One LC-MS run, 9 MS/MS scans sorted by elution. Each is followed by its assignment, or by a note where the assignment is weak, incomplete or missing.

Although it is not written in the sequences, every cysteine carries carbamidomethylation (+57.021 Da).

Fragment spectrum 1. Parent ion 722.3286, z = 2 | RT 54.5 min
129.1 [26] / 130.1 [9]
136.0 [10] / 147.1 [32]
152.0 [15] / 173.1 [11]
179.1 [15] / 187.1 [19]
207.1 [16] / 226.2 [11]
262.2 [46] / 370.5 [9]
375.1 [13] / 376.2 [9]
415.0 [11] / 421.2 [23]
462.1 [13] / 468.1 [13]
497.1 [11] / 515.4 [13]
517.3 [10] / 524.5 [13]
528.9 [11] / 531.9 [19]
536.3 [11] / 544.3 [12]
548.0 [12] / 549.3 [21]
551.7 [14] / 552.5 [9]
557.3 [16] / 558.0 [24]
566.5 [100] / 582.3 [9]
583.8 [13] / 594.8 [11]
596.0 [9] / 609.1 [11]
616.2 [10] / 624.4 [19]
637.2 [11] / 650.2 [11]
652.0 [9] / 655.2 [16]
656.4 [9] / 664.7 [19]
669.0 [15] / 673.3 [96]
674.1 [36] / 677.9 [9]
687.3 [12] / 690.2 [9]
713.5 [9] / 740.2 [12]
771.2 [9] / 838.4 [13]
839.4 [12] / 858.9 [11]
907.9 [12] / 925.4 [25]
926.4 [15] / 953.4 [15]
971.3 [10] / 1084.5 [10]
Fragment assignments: 147.1: y1 +K; 262.2: y2 +D; 375.1: y3 +L; 462.1: y4 +S; 549.3: y5 +S; 650.2: y6 +T; 838.4: y8 +ST; 925.4: y9 +S; 531.9: y10^2 +H; 129.1: y1-18; 566.5: y11-98^2; 421.2: b4-98; 971.3: b10-98; 1084.5: b11-98; 187.1: a2; 673.3: p-98^2; 713.5: p-18^2; 926.4: y9 isotope
Match: TLS[Phospho]HSSTTSSLDK
Match confidence: 0.70
Competing matches: T[Phospho]LSHSSTTSSLDK (prob. 0.30)
Protein's organism: Saccharomyces cerevisiae

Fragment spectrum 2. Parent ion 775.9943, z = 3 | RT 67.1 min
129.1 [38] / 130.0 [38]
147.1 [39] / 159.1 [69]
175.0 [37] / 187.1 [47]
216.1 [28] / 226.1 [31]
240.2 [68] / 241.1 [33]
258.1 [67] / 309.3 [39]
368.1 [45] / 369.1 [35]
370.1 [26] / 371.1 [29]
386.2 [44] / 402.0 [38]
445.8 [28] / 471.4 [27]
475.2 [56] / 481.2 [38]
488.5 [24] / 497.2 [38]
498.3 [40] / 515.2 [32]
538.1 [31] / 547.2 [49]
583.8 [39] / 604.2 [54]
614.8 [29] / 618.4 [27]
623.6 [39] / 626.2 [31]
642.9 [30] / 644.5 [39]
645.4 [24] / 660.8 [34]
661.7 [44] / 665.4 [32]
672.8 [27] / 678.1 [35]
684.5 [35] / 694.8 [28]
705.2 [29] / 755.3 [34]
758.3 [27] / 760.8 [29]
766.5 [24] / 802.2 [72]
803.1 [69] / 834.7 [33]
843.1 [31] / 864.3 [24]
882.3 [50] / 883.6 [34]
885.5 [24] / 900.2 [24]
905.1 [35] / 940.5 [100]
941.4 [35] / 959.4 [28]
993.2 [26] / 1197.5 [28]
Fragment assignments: 175.0: y1 +R; 475.2: y4 +AND; 604.2: y5 +E; 705.2: y6 +T; 258.1: b2 +QE; 515.2: b4 +EQ; 900.2: b7 +EQQ; 497.2: b4-18; 626.2: b5-18; 882.3: b7-18; 802.2: y7 or b13-18^2
Match: QEEQEQQIEQSS[Phospho]PTEANDR
Match confidence: 0.75
Competing matches: QEEQEQQIEQS[Phospho]SPTEANDR (prob. 0.25)
Protein's organism: Saccharomyces cerevisiae

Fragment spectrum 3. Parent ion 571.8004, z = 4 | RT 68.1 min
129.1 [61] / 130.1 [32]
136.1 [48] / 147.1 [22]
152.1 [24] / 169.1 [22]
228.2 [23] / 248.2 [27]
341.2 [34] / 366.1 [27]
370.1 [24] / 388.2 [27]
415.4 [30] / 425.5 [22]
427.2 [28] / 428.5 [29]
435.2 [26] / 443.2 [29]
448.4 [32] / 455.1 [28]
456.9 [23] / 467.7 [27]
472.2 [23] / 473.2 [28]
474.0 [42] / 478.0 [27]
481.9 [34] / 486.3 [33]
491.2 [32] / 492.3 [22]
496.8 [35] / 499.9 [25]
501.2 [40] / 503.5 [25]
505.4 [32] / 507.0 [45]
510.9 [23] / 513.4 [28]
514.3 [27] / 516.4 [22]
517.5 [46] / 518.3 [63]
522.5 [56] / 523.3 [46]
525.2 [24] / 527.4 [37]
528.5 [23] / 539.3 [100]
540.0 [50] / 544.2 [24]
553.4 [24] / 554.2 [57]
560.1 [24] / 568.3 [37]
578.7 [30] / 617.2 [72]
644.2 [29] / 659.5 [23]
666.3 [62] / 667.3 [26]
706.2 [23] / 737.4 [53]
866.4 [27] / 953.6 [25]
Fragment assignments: 147.1: y1 +K; 248.2: y2 +T; 666.3: y6; 737.4: y7 +A; 866.4: y8 +E; 953.6: y9 +S; 659.5: y13^2; 228.2: b2 +VK; 341.2: b3 +L; 388.2: b10^3; 129.1: y1-18; 644.2: b6-98; 435.2: b8-98^2; 617.2: b11^2 or b12-98^2; 667.3: y6 isotope
Match: VKLPHS[Phospho]PKPPAVSEASTTETK
Match confidence: 0.98
Theoretical neutral mass: 2283.1512 Da
Bonds covered: 10 of 20
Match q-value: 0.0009
Protein's organism: Saccharomyces cerevisiae
Order not shown by the fragments: V1-K2, P4-K8, A11-V12, S16-E19

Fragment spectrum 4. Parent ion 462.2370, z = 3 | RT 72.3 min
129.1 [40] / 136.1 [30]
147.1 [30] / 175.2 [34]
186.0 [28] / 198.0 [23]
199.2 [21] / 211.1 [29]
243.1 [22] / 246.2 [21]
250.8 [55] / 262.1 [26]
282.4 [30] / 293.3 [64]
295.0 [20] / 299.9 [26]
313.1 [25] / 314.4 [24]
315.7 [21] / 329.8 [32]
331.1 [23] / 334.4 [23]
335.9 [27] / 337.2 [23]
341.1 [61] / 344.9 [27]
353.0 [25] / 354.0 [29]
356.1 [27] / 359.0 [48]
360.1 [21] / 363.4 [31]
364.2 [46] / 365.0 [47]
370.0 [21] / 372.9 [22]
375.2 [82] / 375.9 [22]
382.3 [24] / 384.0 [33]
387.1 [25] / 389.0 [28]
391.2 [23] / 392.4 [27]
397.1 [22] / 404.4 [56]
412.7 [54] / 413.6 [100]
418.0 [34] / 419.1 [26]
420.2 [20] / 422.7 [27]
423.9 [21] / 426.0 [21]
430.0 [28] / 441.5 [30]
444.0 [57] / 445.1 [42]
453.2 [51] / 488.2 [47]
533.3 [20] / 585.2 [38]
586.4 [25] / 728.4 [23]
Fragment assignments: 175.2: y1 +R; 262.1: y2 +S; 375.2: y3 +L; 488.2: y4 +L; 198.0: b2-18; 585.2: y5 or y11^2
Match: SKSSGVS[Phospho]SPLLSR
Match confidence: 0.40
Competing matches: SKSSGVSS[Phospho]PLLSR (prob. 0.25); SKS[Phospho]SGVSSPLLSR (prob. 0.15); SKSS[Phospho]GVSSPLLSR (prob. 0.10)
Protein's organism: Saccharomyces cerevisiae

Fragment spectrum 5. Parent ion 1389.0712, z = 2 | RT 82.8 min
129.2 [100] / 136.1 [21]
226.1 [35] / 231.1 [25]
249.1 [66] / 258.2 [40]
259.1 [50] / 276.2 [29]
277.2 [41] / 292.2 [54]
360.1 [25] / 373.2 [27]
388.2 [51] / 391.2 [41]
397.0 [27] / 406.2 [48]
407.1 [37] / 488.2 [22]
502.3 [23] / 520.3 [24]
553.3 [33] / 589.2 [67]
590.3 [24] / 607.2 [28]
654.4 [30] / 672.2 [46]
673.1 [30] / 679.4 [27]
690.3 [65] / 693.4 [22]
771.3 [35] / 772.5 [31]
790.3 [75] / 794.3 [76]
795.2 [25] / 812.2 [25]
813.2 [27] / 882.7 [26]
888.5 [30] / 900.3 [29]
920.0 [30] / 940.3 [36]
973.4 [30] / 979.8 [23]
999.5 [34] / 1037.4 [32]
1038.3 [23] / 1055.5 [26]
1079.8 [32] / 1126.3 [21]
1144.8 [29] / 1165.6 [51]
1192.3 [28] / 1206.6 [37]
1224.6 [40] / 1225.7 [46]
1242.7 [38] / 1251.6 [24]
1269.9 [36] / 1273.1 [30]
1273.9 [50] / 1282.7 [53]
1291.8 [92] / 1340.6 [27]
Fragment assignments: 276.2: y2 +EK; 391.2: y3 +D; 520.3: y4 +E; 1340.6: y11; 277.2: b2 +EF; 406.2: b3 +E; 812.2: b6 +YKD; 940.3: b7 +Q; 1055.5: b8 +D; 129.2: y1-18; 373.2: y3-18; 502.3: y4-18; 589.2: y5-98; 690.3: y6-98; 813.2: y14-98^2; 388.2: b3-18; 679.4: b5-18; 794.3: b6-18; 1037.4: b8-18; 249.1: a2; 136.1: imm(Y); 590.3: y5-98 isotope; 795.2: b6-18 isotope
Match: EFEYKDQDQSS[Phospho]PKVEVTS[Phospho]EDEK
Match confidence: 0.60
Competing matches: EFEYKDQDQSS[Phospho]PKVEVT[Phospho]SEDEK (prob. 0.30)
Protein's organism: Saccharomyces cerevisiae

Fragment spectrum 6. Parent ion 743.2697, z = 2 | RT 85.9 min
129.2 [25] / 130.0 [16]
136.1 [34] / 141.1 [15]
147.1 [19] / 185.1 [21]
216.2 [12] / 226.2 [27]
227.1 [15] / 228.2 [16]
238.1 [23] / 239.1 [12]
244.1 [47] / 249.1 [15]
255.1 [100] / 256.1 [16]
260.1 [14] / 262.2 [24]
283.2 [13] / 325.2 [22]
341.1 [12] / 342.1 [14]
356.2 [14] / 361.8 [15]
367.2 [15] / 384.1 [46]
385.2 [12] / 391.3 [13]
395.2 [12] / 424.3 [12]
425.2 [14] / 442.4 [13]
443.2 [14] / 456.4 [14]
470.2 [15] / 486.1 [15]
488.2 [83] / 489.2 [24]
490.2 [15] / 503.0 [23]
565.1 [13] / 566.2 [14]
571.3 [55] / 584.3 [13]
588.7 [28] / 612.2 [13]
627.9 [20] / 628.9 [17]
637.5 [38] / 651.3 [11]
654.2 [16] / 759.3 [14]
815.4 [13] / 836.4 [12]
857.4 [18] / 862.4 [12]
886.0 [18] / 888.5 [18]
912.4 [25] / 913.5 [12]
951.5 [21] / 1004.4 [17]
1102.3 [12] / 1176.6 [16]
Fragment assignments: 147.1: y1 +K; 262.2: y2 +D; 391.3: y3 +E; 488.2: y4 +P; 857.4: y7 +STT[Phospho]; 1004.4: y8 +F; 129.2: y1-18; 244.1: y2-18; 470.2: y4-18; 571.3: y5-98; 759.3: y7-98; 141.1: b2-98; 255.1: b3-98; 384.1: b4-98; 612.2: b5-17; 385.2: b4-98 isotope; 489.2: y4 isotope
Match: S[Phospho]ANEFSTT[Phospho]PEDK
Match confidence: 0.95
Theoretical neutral mass: 1484.5110 Da
Bonds covered: 6 of 11
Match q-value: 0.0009
Protein's organism: Saccharomyces cerevisiae
Order not shown by the fragments: S1-E4, S6-T8

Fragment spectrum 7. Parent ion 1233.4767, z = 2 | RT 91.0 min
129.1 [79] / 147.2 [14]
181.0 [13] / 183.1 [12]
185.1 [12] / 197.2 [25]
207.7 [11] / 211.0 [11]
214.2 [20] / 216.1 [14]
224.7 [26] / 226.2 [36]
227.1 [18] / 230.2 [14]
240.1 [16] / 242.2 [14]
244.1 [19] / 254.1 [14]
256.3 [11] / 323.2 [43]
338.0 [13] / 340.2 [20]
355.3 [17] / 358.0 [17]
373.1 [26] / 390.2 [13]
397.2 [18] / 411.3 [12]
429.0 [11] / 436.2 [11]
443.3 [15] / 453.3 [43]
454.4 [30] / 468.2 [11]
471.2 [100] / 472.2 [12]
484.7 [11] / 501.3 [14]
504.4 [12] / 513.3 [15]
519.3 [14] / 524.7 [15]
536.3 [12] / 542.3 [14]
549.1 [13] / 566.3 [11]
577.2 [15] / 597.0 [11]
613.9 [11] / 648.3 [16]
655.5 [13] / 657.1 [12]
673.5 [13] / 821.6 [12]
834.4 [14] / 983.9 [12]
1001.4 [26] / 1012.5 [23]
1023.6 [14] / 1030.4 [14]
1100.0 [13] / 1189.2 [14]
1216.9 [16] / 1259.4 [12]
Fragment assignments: 147.2: y1 +K; 390.2: y3 +NE; 519.3: y4 +E; 648.3: y5 +E; 230.2: b2 +DN; 358.0: b3 +K; 471.2: b4 +L; 129.1: y1-18; 373.1: y3-17; 453.3: b4-18; 443.3: a4; 472.2: b4 isotope
Match: DNKLPLSNENDS[Phospho]S[Phospho]DEEENEK
Match confidence: 0.55
Competing matches: DNKLPLS[Phospho]NENDSS[Phospho]DEEENEK (prob. 0.20); DNKLPLS[Phospho]NENDS[Phospho]SDEEENEK (prob. 0.15)
Protein's organism: Saccharomyces cerevisiae

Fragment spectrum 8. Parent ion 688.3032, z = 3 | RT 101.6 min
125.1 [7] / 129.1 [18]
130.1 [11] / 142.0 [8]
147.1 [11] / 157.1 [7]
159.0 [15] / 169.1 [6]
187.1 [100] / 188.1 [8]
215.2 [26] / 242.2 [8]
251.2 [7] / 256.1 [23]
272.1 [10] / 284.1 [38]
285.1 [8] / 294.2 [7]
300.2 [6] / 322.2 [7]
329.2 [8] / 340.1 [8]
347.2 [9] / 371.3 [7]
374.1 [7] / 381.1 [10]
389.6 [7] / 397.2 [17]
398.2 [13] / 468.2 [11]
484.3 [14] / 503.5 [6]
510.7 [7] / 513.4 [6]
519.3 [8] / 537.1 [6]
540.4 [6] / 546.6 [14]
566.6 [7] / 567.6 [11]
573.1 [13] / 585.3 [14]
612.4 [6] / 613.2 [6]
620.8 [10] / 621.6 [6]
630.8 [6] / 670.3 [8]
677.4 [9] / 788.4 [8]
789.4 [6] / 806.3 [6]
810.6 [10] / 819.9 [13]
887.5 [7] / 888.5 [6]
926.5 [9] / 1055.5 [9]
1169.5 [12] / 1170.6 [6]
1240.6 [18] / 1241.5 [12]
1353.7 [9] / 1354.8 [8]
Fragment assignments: 147.1: y1 +K; 347.2: y3 +TV; 484.3: y4 +H; 215.2: b2 +DV; 329.2: b3 +N; 129.1: y1-18; 926.5: y8-98; 1055.5: y9-98; 1169.5: y10-98; 585.3: y10-98^2; 1240.6: y11-98; 620.8: y11-98^2; 1353.7: y12-98; 187.1: a2; 546.6: y13^3 or y14-98^3; 159.0: imm(W); 1170.6: y10-98 isotope; 1241.5: y11-98 isotope; 1354.8: y12-98 isotope
Match: DVNPWLANES[Phospho]DEEHTVK
Match confidence: 0.99
Theoretical neutral mass: 2061.8681 Da
Bonds covered: 5 of 16
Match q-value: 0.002
Protein's organism: Saccharomyces cerevisiae
Order not shown by the fragments: D1-V2, P4-E13, T15-V16

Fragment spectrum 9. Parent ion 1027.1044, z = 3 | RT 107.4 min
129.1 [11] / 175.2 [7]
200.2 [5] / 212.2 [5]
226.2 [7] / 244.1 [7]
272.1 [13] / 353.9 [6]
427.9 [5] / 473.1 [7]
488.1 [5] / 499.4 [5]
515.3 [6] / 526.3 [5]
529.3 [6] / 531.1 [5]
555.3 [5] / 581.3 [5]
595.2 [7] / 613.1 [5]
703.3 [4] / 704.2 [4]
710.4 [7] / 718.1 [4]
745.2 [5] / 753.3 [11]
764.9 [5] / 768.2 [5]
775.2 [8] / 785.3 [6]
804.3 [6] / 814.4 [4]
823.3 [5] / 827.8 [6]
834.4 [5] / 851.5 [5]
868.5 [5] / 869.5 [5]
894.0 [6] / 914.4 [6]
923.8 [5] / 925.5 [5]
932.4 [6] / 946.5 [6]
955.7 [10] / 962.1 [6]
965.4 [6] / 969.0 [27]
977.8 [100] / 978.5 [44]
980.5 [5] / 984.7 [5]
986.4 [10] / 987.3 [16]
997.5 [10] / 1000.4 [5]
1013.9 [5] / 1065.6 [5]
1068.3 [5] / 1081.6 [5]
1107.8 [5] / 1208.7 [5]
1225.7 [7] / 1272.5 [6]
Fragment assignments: 175.2: y1 +R; 526.3: y4 +PSS[Phospho]; 1065.6: y9; 753.3: b7; 868.5: b8 +D; 997.5: b9 +E; 1225.7: b11 +VE; 894.0: b16^2; 244.1: y2-98; 595.2: y5-98; 946.5: y8-18; 851.5: b8-17; 980.5: b9-17; 129.1: a1; 200.2: a2
Match: RADQGPQDEVEATQM[Oxidation]NDLTSAIS[Phospho]PSS[Phospho]R
Match confidence: 0.20
Competing matches: RADQGPQDEVEATQM[Oxidation]NDLTS[Phospho]AISPSS[Phospho]R (prob. 0.20); RADQGPQDEVEATQM[Oxidation]NDLTSAIS[Phospho]PS[Phospho]SR (prob. 0.10); RADQGPQDEVEATQM[Oxidation]NDLTS[Phospho]AISPS[Phospho]SR (prob. 0.10)

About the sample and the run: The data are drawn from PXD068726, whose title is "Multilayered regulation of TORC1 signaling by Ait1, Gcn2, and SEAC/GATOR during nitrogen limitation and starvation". The sample was taken from Saccharomyces cerevisiae. Digestion of the proteins employed trypsin. Acquired on Orbitrap Fusion Lumos. Fragment tolerance: 0.5 m/z.